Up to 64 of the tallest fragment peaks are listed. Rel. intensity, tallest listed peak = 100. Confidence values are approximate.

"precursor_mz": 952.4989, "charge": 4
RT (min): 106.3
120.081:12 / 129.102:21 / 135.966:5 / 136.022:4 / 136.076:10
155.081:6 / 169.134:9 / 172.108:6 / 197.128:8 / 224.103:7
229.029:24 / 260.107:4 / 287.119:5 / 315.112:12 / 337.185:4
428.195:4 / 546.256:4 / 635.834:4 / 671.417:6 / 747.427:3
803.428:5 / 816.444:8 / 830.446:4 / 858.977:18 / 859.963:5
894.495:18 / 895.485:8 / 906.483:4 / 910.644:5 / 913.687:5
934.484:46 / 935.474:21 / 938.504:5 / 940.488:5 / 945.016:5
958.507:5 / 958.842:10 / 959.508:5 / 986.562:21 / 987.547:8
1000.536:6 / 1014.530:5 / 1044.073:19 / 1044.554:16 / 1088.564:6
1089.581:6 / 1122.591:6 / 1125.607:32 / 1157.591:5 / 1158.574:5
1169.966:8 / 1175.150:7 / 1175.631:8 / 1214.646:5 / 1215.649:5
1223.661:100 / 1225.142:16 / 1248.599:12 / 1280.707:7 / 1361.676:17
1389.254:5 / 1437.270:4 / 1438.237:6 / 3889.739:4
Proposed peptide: KGQGVYLGMPGC[Carbamidomethyl]LPVYDALAGEFIRASGVEARQALL
Certainty: probable, 90%
Mods: carbamidomethylation on C12 | Calculated mass: 3805.9648 Da | Error: +0.5 ppm | Matched intensity: 59% | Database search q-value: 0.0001 | Organism: Homo sapiens
Fragment annotation: 120.081 = imm F | 136.076 = imm Y | 155.081 = internal PG | 169.134 = internal PV-CO | 197.128 = internal PV | 315.112 = internal PGC[Carbamidomethyl] | 428.195 = internal PGC[Carbamidomethyl]L | 546.256 = internal PVYDA | 671.417 = y6 | 803.428 = b8 | 830.446 = y15^2 | 858.977 = y16^2 | 894.495 = y17^2 | 934.484 = b9 | 958.507 = y27^3 | 958.842 = y27^3 13C | 986.562 = y19^2 | 1044.073 = y20^2 | 1088.564 = b11 | 1125.607 = y21^2 | 1175.150 = y22^2 | 1214.646 = y23-H2O^2 | 1223.661 = y23^2 | 1248.599 = b12 | 1361.676 = b13 | 1437.270 = y27^2

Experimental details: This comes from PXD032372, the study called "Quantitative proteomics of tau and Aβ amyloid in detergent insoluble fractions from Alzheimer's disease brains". Sample species: Homo sapiens. Sample conditions: material: frontal cortex; clinical group: Alzheimer's disease. Digestion of the proteins employed Lys-N. The mass spectrometer used was Orbitrap Eclipse, with HCD as the fragmentation method.